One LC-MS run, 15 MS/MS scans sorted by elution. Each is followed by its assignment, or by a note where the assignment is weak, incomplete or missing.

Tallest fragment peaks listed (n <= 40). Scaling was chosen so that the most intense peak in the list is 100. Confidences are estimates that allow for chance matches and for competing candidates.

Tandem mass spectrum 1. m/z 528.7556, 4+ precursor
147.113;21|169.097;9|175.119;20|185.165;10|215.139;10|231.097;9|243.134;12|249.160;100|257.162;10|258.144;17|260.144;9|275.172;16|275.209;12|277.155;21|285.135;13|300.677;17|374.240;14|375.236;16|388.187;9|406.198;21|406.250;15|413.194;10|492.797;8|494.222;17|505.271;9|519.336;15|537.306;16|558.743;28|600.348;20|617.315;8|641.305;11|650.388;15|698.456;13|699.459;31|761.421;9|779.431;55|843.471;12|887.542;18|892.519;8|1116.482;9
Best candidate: EELIHHMDEVNDELMKK as its M+2 isotope, probability 80%
Fragment assignments: y1+ (147.11), y2+ (275.21), y3+ (406.25), y4+ (519.34), b8-H2O++ (494.22), b9-H2O+ (1116.48), b9-H2O++ (558.74), a2+ (231.10)

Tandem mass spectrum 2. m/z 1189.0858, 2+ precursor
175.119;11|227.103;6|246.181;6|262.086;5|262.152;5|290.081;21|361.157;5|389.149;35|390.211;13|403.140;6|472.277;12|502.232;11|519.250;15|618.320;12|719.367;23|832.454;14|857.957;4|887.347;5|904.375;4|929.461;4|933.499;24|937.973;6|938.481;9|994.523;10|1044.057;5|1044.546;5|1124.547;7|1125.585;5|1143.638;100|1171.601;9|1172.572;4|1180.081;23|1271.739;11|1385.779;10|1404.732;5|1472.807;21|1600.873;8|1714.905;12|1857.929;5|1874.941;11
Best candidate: C[Carbamidomethyl]EVLC[Carbamidomethyl]NQSNKPITLTVEQSR as its M+1 isotope, probability 99%
Modified residues: carbamidomethylation on C1 and carbamidomethylation on C5
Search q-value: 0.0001
Stretches of unproven order: C1-E2, P11-I12
Fragment assignments: y1+ (175.12), y2+ (262.15), y3+ (390.21), y4+ (519.25), y5+ (618.32), y6+ (719.37), y7+ (832.45), y8+ (933.50), y10+ (1143.64), y11+ (1271.74), y12+ (1385.78), y13+ (1472.81), y14+ (1600.87), y15+ (1714.91), y15++ (857.96), y16+ (1874.94), y16++ (937.97), y17++ (994.52), y18++ (1044.06), b2+ (290.08), b3+ (389.15), b4+ (502.23), b7+ (904.38), b16+ (1857.93), b16++ (929.46), b7-NH3+ (887.35), a2+ (262.09), a3+ (361.16), p-NH3++ (1180.08), internal C[Carbamidomethyl]NQ (403.14), y16++ iso1 (938.48)

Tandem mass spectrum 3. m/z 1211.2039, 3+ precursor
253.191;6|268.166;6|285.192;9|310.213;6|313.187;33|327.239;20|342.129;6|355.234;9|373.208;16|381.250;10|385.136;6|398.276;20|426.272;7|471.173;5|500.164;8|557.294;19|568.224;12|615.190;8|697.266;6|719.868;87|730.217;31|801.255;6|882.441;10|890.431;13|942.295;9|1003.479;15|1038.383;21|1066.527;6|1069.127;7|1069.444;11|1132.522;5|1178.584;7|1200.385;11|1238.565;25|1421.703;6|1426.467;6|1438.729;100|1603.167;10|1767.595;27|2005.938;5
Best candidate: LAGLAPGDDDDDPDEEPEPEDPRAPSSQSAPSPEK as its M+1 isotope, probability 90%
Modified residues: none
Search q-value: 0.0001
Stretches of unproven order: L1-L4, P6-D12, P13-D14, P17-E18, P19-D21, P22-A30, P31-S32, P33-K35
Fragment assignments: y3+ (373.21), y5+ (557.29), y14+ (1438.73), y14++ (719.87), y17++ (890.43), y19+ (2005.94), y19++ (1003.48), y21++ (1132.52), y23++ (1238.57), y30++ (1603.17), b4+ (355.23), b5+ (426.27), y14-NH3+ (1421.70), a4+ (327.24), a5+ (398.28), internal AGLA (313.19), internal PDE (342.13), internal PGDD (385.14), internal PDEE (471.17), internal PGDDD (500.16), internal PDEEP (568.22), internal PGDDDD (615.19), internal PDEEPE (697.27)

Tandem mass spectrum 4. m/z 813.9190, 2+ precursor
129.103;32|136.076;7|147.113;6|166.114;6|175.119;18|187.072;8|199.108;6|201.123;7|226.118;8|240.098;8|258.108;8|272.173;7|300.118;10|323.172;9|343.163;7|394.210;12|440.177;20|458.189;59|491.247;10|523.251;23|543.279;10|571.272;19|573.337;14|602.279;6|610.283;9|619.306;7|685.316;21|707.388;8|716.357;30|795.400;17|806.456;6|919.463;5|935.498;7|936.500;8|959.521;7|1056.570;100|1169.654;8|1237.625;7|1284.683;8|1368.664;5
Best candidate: [Formyl]-GEKDIPGLTDTTVPR, probability 85%
Modified residues: formylation on the N-terminus
Stretches of unproven order: G1-K3, G7-D10, T11-V13
Fragment assignments: y1+ (175.12), y2+ (272.17), y5+ (573.34), y9+ (959.52), y10+ (1056.57), y11+ (1169.65), y12+ (1284.68), b3+ (343.16), b4+ (458.19), b5+ (571.27), b4-H2O+ (440.18), a2+ (187.07), a5+ (543.28), internal TV (201.12)

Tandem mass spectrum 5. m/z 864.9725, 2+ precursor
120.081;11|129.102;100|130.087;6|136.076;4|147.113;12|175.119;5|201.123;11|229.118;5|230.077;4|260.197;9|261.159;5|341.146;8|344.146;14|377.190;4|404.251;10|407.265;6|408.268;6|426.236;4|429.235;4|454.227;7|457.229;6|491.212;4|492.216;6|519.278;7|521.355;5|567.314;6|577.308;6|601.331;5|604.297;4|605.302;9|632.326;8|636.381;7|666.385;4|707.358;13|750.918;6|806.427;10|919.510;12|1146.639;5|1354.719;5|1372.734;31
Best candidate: DLKPENILVTSN[Deamidated]GTVK, probability 98%
Modified residues: deamidation on N12
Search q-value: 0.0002
Stretches of unproven order: D1-L2, P4-E5, N6-I7, T10-S11, G13-V15
Fragment assignments: y1+ (147.11), y4+ (404.25), y5+ (519.28), y7+ (707.36), y8+ (806.43), y9+ (919.51), y11+ (1146.64), y13+ (1372.73), y14++ (750.92), b2+ (229.12), y1-H2O+ (129.10), y1-NH3+ (130.09), y13-H2O+ (1354.72), a2+ (201.12), internal PEN (341.15), internal PENI (454.23), internal PENIL (567.31), internal PENILV (666.39)

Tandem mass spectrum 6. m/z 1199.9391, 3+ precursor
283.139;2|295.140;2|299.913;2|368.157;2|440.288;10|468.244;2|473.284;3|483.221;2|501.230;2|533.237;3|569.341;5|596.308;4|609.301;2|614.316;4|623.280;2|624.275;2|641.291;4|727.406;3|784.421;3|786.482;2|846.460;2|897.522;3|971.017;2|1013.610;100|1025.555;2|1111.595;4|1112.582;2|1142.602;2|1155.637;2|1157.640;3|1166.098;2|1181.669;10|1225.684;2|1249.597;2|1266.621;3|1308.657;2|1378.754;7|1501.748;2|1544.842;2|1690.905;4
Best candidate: QLQQQQQQQQPGQGTAEPSQPSGPTVASLEPPVK as its M+1 isotope, probability 60%
Fragment assignments: y4+ (440.29), y14+ (1378.75), y17+ (1690.91), y24++ (1166.10), b10+ (1266.62), b5-NH3+ (609.30), b10-NH3+ (1249.60)

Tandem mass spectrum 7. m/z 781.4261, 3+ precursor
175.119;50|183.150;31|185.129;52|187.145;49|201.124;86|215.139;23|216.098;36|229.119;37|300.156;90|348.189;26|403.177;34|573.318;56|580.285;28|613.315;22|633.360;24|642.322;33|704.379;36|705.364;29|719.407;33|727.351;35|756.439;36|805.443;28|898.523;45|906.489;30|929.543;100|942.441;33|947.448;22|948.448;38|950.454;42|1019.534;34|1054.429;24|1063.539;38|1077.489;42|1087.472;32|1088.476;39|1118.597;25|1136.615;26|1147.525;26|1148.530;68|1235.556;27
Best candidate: GSLPPHYALTVLNATTAATLSNK as its M+2 isotope, probability 60%
Fragment assignments: y3+ (348.19), y6+ (633.36), y8+ (805.44), y9+ (906.49), b11+ (1136.62), b10-H2O+ (1019.53), b11-H2O+ (1118.60)

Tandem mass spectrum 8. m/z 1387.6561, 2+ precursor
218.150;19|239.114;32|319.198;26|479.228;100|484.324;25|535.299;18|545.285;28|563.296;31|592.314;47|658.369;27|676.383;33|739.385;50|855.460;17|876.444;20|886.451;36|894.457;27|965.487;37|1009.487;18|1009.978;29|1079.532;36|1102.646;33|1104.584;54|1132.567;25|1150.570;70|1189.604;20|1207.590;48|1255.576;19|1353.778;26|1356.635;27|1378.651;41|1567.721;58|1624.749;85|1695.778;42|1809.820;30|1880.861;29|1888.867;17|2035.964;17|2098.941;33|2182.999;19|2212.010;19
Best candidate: HTGPGILSMANAGPNTN[Ammonia-loss]GSQFFIC[Carbamidomethyl]TAK, probability 35% / HTGPGILSMANAGPNTNGSQ[Ammonia-loss]FFIC[Carbamidomethyl]TAK, probability 30%
Fragment assignments (top candidate): y2+ (218.15), y3+ (319.20), y4+ (479.23), y5+ (592.31), y6+ (739.39), y7+ (886.45), y11+ (1255.58), y12+ (1356.64), y14+ (1567.72), y15+ (1624.75), y16+ (1695.78), y17+ (1809.82), y18+ (1880.86), y20+ (2098.94), y21+ (2212.01), b2+ (239.11), b6+ (563.30), b7+ (676.38), b9+ (894.46), b10+ (965.49), b11+ (1079.53), b12+ (1150.57), b13+ (1207.59), b20+ (1888.87), b22+ (2183.00), b6-H2O+ (545.29), b7-H2O+ (658.37), b9-H2O+ (876.44), b12-H2O+ (1132.57), a6+ (535.30), p-H2O++ (1378.65)

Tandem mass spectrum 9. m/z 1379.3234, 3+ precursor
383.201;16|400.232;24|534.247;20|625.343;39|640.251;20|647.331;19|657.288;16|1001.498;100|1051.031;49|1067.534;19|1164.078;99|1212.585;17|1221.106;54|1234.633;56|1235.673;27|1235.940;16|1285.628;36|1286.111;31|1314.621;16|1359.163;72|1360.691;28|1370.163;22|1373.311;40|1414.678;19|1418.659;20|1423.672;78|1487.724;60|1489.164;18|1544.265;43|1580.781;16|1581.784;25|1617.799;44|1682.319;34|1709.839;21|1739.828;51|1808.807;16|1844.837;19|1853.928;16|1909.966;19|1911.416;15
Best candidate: GGEADNLDEFLKEFENPEVPREEQQPQQQQPQPQR as its M+1 isotope, probability 90%
Modified residues: none
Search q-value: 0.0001
Stretches of unproven order: G1-L7, P17-E18, P20-Q25, P26-Q30, P31-Q32, P33-R35
Fragment assignments: y3+ (400.23), y5+ (625.34), y10+ (1234.63), y16++ (1001.50), y17++ (1051.03), y19++ (1164.08), y20++ (1221.11), y21++ (1285.63), y22++ (1359.16), y23++ (1423.67), y24++ (1487.72), y25++ (1544.27), y26++ (1617.80), y27++ (1682.32), y28++ (1739.83), b7+ (657.29), b13+ (1418.66), b16+ (1808.81), y3-NH3+ (383.20), y20-NH3++ (1212.59), y23-H2O++ (1414.68), b7-NH3+ (640.25), p-NH3+++ (1373.31)

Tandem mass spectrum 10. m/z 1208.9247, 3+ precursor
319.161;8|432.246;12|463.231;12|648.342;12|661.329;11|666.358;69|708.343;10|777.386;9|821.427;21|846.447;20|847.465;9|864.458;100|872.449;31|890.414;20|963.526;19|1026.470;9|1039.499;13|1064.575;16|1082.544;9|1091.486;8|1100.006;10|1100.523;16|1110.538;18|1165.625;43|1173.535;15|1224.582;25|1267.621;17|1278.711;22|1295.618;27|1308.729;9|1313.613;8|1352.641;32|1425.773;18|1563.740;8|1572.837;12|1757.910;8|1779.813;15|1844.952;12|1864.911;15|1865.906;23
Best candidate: HDREGLLSMANAGPNTN[Deamidated]GSQFFITTVPTPHLDGK as its M+1 isotope, probability 90%
Modified residues: deamidation on N17
Stretches of unproven order: H1-L6, S8-M9, P14-N15, T16-N17, G18-Q20, P27-T28, P29-H30, D32-K34
Fragment assignments: y3+ (319.16), y4+ (432.25), y6+ (666.36), y8+ (864.46), y9+ (963.53), y10+ (1064.58), y11+ (1165.63), y12+ (1278.71), y13+ (1425.77), y14+ (1572.84), y17+ (1844.95), b6+ (708.34), b7+ (821.43), b9+ (1039.50), b10+ (1110.54), b11+ (1224.58), b12+ (1295.62), b13+ (1352.64), b15+ (1563.74), b17+ (1779.81), b17++ (890.41), b20++ (1026.47), b21++ (1100.01), b22++ (1173.54), y6-H2O+ (648.34), y8-H2O+ (846.45), b21-NH3++ (1091.49), a10+ (1082.54), a12+ (1267.62), internal PHLD (463.23), internal PTPHLD (661.33)

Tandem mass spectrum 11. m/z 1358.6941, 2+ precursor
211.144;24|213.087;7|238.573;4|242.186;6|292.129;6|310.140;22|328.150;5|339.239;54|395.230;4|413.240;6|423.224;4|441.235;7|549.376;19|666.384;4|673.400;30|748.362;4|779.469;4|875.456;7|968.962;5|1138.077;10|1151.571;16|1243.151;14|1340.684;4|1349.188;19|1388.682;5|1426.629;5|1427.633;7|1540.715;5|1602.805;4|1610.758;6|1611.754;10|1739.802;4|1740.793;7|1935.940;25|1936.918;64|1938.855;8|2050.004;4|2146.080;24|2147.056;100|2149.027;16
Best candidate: ETPLKPIPVEALC[Carbamidomethyl]DFESDQGLISR as its M+2 isotope, probability 90%
Modified residues: carbamidomethylation on C13
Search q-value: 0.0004
Stretches of unproven order: E1-P3, K5-P6, P8-V9, A11-L12, C13-D14, F15-E16, S17-D18, Q19-R24
Fragment assignments: y6+ (673.40), y8+ (875.46), y10+ (1151.57), y12+ (1426.63), y14+ (1610.76), y15+ (1739.80), b3+ (328.15), b4+ (441.24), b6+ (666.38), b7+ (779.47), b2-H2O+ (213.09), b3-H2O+ (310.14), b4-H2O+ (423.22), a4+ (413.24), p-NH3++ (1349.19), internal PLK (339.24), internal PLKPI (549.38), y12+ iso1 (1427.63), y14+ iso1 (1611.75), y15+ iso1 (1740.79)

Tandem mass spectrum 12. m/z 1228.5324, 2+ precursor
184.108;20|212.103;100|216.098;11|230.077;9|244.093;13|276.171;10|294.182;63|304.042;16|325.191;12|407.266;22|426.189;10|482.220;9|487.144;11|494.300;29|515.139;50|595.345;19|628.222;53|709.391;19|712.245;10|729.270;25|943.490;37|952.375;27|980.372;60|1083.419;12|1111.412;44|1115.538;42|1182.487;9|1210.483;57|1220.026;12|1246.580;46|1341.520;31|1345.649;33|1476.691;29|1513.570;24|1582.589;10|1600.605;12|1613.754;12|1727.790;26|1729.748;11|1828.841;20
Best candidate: C[Pyro-carbamidomethyl]C[Carbamidomethyl]PNLTGGHMVMGDSFNTSLFK, probability 90%
Modified residues: cyclised carbamidomethylation on C1 and carbamidomethylation on C2
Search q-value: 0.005
Stretches of unproven order: C1-C2, P3-N4, G13-D14, F21-K22
Fragment assignments: y2+ (294.18), y3+ (407.27), y4+ (494.30), y5+ (595.35), y6+ (709.39), y8+ (943.49), y10+ (1115.54), y11+ (1246.58), y12+ (1345.65), y13+ (1476.69), y14+ (1613.75), y16+ (1727.79), y17+ (1828.84), b2+ (304.04), b4+ (515.14), b5+ (628.22), b6+ (729.27), b9+ (980.37), b10+ (1111.41), b11+ (1210.48), b12+ (1341.52), b14+ (1513.57), b15+ (1600.61), y2-H2O+ (276.17), b6-NH3+ (712.25), b15-H2O+ (1582.59), a4+ (487.14), a9+ (952.38), a10+ (1083.42), a11+ (1182.49), p-NH3++ (1220.03), internal PN-CO (184.11), internal PN (212.10), internal NT (216.10)

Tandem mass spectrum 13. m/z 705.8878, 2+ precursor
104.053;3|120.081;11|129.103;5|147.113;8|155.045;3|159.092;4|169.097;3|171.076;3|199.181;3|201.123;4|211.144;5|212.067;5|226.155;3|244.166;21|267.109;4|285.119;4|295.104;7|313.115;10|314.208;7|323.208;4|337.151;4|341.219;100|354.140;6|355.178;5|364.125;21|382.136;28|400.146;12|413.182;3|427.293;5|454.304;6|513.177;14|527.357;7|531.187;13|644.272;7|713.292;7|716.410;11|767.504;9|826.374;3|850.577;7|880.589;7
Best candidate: GN[Ammonia-loss]GTSMISLIIPPK, probability 70%
Fragment assignments: y1+ (147.11), y2+ (244.17), y3+ (341.22), y4+ (454.30), y7+ (767.50), y8+ (880.59), b2+ (155.05), b3+ (212.07), b4+ (313.12), b5+ (400.15), b6+ (531.19), b7+ (644.27), y1-H2O+ (129.10), y2-H2O+ (226.16), y3-H2O+ (323.21), b4-H2O+ (295.10), b5-H2O+ (382.14), b6-H2O+ (513.18), b8-H2O+ (713.29), b9-H2O+ (826.37), a4+ (285.12), internal IS (201.12), internal IP (211.14), internal ISL (314.21), internal ISLI (427.29), imm. M (104.05)

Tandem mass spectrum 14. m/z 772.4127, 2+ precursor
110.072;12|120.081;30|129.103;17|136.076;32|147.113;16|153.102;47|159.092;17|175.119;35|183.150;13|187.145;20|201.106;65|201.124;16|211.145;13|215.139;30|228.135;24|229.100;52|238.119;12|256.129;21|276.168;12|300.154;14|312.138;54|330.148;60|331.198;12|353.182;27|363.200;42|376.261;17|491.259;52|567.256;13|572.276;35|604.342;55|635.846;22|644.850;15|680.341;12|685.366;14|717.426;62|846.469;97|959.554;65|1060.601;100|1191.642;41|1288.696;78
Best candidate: [Formyl]-NIPMTLELLQSTR, probability 85%
Modified residues: formylation on the N-terminus
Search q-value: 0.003
Stretches of unproven order: N1-I2
Fragment assignments: y1+ (175.12), y2+ (276.17), y3+ (363.20), y4+ (491.26), y5+ (604.34), y6+ (717.43), y7+ (846.47), y8+ (959.55), y9+ (1060.60), y10+ (1191.64), y11+ (1288.70), y11++ (644.85), b2+ (256.13), b3+ (353.18), y11-H2O++ (635.85), b2-H2O+ (238.12), b5-H2O+ (567.26), b6-H2O+ (680.34), a2+ (228.14), internal IP-CO (183.15), internal TL-CO (187.15), internal PM-CO (201.11), internal IP (211.15), internal TL (215.14), internal PM (229.10), internal PMT-H2O (312.14), internal PMT (330.15), internal PMTLE (572.28)

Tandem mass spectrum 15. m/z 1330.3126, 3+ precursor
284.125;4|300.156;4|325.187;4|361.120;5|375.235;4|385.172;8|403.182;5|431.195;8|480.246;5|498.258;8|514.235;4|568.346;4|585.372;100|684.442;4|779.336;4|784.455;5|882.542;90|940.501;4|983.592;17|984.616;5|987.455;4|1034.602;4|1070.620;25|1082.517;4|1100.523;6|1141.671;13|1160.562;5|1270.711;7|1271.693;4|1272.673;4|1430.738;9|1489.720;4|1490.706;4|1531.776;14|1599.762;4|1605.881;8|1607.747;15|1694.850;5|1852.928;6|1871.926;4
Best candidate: DSVTLADGPMLSLQSVTFDSAGTYTC[Carbamidomethyl]EASTPTVPLLSR as its M+1 isotope, probability 85%
Modified residues: carbamidomethylation on C26
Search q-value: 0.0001
Stretches of unproven order: D1-T4, L5-M10, S12-A21, G22-T23, P31-T32, P34-L35, L36-R38
Fragment assignments: y3+ (375.24), y5+ (585.37), y6+ (684.44), y8+ (882.54), y9+ (983.59), y10+ (1070.62), y11+ (1141.67), y12+ (1270.71), y13+ (1430.74), y14+ (1531.78), y15+ (1694.85), y17+ (1852.93), b4+ (403.18), b10+ (987.46), b11+ (1100.52), y5-NH3+ (568.35), b3-H2O+ (284.13), b4-H2O+ (385.17), b5-H2O+ (498.26), b11-H2O+ (1082.52), internal LAD (300.16), internal C[Carbamidomethyl]EA (361.12)

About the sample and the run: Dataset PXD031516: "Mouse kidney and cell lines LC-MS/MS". Sampled organism(s): Mus musculus. Sample conditions: genotype: wild type. Protein digestion was performed with trypsin. The data were collected using HCD fragmentation.